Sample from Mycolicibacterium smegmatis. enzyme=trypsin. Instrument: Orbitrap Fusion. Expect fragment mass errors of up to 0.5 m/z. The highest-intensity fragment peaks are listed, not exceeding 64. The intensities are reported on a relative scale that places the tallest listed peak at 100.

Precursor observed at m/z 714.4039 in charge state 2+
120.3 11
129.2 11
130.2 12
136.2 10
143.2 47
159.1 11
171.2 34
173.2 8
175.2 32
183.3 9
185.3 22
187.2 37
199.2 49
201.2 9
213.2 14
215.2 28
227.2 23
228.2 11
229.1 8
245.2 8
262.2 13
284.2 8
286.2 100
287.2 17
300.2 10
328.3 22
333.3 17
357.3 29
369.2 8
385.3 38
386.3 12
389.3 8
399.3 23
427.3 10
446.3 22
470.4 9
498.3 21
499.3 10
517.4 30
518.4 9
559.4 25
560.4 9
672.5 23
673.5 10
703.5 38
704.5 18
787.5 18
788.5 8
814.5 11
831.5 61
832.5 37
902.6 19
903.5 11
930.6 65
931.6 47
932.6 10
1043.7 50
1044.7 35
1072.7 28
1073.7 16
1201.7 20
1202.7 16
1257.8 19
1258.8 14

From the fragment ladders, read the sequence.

The uncharged mass of the precursor at m/z 714.4039 (2+) is 1426.793 Da.

Start at 19.018 (water plus a proton) and follow the y series from the C-terminus:
y1 175.2: +156.2 = R
y2 262.2: +87.0 = S
y3 333.3: +71.1 = A
y4 446.3: +113.0 = L/I
y5 517.4: +71.1 = A
y6 703.5: +186.1 = W
y7 831.5: +128.0 = K/Q
y8 930.6: +99.1 = V
y9 1043.7: +113.1 = L/I
y11 1257.8: +214.1 = maybe D + V, or L/I + T; order not shown
From the last y ion up to MH+: 170.0 = maybe A + V, or G + L/I; order not shown

We read the b series from the N-terminus, starting from a proton (1.007):
b2 171.2: +170.2 = maybe A + V, or G + L/I; order not shown
b3 286.2: +115.0 = D
b4 385.3: +99.1 = V
b5 498.3: +113.0 = L/I

So far the sequence reads {170.2}DVLV(K/Q)WALASR, with masses in place of the unread parts. L is written for L/I.

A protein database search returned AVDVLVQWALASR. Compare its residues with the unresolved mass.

Gap 170.2 -> AV (170.106)
The peptide's calculated mass is 1426.793 Da.

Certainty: firm
Marked peaks:
ion	m/z
a2	143.2
Imm-W	159.1
b2	171.2
y1	175.2
y2-NH3	245.2
y2	262.2
b3	286.2
y3	333.3
a4	357.3
b4	385.3
b4 13C	386.3
y4	446.3
a5	470.4
b5	498.3
y5	517.4
y5 13C	518.4
y6	703.5
y6 13C	704.5
y7-NH3	814.5
y7	831.5
y7 13C	832.5
y8	930.6
y8 13C	931.6
y9	1043.7
y9 13C	1044.7
y11	1257.8
y11 13C	1258.8